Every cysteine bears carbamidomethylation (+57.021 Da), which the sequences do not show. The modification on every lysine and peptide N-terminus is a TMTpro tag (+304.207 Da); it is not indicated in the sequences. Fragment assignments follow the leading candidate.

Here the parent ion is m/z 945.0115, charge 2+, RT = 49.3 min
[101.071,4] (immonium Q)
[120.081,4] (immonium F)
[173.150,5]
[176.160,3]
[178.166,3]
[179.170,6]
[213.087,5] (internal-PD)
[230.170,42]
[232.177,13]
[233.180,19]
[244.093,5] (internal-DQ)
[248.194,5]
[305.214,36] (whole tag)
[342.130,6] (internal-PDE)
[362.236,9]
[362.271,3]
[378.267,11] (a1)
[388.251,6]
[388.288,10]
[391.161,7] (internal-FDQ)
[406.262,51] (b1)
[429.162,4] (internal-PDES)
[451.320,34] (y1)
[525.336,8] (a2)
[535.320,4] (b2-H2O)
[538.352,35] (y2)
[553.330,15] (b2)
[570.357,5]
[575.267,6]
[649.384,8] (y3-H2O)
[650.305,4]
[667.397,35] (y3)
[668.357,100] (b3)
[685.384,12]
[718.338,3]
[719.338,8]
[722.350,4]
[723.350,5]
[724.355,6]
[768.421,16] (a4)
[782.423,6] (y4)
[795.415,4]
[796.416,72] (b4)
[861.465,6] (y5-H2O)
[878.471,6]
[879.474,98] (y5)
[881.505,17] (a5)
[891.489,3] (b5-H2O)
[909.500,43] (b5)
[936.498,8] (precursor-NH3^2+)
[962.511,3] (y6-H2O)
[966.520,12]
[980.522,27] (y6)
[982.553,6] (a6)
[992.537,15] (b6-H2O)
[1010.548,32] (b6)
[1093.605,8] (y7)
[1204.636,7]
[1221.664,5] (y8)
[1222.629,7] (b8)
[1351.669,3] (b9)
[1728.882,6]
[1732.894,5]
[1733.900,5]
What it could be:
- TFDQLTPDESK (confidence 0.99)
Theoretical neutral mass: 1888.0075 Da
Mass error: +0.5 ppm
Explained intensity: 77%
Protein: Reticulocalbin-1 (RCN1, Q15293)
Observed mass: 1888.008 Da
Order not shown by the fragments: none

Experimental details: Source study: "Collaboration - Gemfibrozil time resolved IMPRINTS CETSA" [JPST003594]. The sample was prepared from Homo sapiens. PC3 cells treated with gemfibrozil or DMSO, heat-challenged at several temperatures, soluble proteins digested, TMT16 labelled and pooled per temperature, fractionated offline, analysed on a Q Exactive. Experimental condition: strain: PC3; fraction: 8. Cleavage enzyme: trypsin. Recorded with HCD fragmentation (instrument: Q Exactive).